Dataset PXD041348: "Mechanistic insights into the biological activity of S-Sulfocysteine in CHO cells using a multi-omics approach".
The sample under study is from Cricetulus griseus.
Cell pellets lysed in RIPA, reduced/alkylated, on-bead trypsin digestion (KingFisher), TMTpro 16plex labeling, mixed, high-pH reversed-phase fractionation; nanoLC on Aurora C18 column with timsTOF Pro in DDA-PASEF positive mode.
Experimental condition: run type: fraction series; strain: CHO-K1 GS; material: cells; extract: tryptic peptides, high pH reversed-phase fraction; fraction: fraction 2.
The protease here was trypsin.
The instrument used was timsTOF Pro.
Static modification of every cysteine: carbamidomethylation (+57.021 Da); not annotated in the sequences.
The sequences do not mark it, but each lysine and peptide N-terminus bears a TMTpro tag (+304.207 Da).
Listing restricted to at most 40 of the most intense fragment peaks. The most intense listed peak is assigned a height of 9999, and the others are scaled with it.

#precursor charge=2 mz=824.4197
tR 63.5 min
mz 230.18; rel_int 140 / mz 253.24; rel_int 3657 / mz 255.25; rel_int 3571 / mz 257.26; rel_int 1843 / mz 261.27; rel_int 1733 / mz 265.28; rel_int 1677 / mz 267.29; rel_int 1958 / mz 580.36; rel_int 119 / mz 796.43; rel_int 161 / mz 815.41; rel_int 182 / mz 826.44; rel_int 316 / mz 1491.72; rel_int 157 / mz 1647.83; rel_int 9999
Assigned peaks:
  580.36 y2 +EK
  796.43 y4 +SE
  815.41 precursor-H2O^2
  1647.83 precursor
Top hit: GCCGLSEEK
Posterior probability: 0.75
Other possibilities: something else, 0.25
Measured neutral mass: 1646.825 Da